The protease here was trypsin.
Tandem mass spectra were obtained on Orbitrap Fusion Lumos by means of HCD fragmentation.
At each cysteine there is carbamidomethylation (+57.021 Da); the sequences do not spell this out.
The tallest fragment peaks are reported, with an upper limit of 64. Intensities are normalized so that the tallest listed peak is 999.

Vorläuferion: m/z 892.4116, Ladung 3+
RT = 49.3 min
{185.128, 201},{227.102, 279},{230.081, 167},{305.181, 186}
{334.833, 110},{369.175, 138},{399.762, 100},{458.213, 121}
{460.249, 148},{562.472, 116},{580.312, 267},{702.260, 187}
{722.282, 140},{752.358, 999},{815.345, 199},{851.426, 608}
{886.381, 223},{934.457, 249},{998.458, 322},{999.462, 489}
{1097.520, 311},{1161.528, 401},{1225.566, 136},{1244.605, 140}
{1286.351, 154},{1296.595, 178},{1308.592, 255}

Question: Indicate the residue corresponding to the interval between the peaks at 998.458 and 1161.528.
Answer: That is a gap of 163.070, so it matches tyrosine (Y) (residue mass 163.063).

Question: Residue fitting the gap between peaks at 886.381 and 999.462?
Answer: For a gap of 113.081, the match is leucine or isoleucine (L/I), with residue mass 113.084.

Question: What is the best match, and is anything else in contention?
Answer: AILN(deam)GEGDDLPEAAFYM(ox)VGDFQSAK [0.90]

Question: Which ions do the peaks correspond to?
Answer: 752.358 y7 | 851.426 y8 | 999.462 b10 | 1161.528 y10 | 998.458 y9 | 1097.520 y10-64 | 227.102 PE internal | 580.312 y5 | 1308.592 y11 | 934.457 y9-64 | 886.381 b9 | 185.128 b2 | 305.181 y3 | 1296.595 b13 | 369.175 PEAA internal | 1225.566 b12

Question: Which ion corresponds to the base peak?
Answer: m/z 752.358 is identified as y7, representing the last 7 residues (GDFQSAK), charge 1+.

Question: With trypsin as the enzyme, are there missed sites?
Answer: Missed sites: 0.